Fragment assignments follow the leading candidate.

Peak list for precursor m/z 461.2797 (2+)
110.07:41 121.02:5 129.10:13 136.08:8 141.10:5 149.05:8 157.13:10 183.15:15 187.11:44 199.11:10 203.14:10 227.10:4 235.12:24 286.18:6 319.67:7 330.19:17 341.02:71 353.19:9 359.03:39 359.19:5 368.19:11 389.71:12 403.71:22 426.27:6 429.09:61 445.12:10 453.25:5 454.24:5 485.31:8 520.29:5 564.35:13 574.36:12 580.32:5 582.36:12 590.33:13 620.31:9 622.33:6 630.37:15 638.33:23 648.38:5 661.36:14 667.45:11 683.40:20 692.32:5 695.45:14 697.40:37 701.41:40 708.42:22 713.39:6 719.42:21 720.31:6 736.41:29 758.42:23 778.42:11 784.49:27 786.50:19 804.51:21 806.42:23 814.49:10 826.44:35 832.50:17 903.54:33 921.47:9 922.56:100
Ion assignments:
203.14	y2
574.36	y6
784.49	y8
235.12	b2
520.29	b5
648.38	b6
719.42	b7
832.50	b8
330.19	b3-H2O
630.37	b6-H2O
701.41	b7-H2O
814.49	b8-H2O
804.51	a8
286.18	internal ITA
582.36	internal PITAKA
110.07	Imm-H
Sequence: HPITAKAIA, probability 99%
Elemental formula: C42H72N12O11; Share of listed intensity explained: 24%; Bonds covered: 7 of 8; Order not fixed by the main ion series: T4-A5

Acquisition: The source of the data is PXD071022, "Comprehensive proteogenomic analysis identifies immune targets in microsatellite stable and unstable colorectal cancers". The sample was sourced from Homo sapiens. Note that the peptides were measured with no protease digestion. Mass spectrometer: Orbitrap Ascend.